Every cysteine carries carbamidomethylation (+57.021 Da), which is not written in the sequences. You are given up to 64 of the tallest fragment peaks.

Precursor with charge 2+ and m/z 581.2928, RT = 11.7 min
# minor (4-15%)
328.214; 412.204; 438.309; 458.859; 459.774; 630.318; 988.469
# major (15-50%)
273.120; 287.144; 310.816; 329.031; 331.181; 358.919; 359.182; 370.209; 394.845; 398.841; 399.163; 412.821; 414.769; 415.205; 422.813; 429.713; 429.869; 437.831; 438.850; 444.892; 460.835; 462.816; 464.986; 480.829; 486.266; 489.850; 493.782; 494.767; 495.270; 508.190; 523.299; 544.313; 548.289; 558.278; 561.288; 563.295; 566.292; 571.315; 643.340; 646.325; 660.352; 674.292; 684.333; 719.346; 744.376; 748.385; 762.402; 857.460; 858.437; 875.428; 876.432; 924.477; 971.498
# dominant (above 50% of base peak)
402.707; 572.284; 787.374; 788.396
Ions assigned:
internal GSQ	273.120
b2	287.144
y8^2	402.707
b4	415.205
y9-NH3^2	429.713
y10^2	494.767
y10^2 13C	495.270
parent-H2O^2	572.284
y6-NH3	643.340
y6	660.352
y8-NH3	787.374
y9	875.428
y10-NH3	971.498
Proposed peptides:
- (+42.01)-MLAGSGSQGRR (very high, 98%)
Chemical formula: C45H80N18O16S
Theoretical neutral mass: 1160.5720 Da
Bond coverage: 5 of 10
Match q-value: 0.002
Protein match: Caldesmon 1 (CALD1, A0AC11AMB6)
Species: Ovis aries
Order not fixed by the main ion series: G6-R11

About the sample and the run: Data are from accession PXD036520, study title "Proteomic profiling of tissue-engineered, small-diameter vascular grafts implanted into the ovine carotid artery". Organism of origin: Ovis aries. The proteins had been digested by trypsin. Note that the instrument was timsTOF Pro.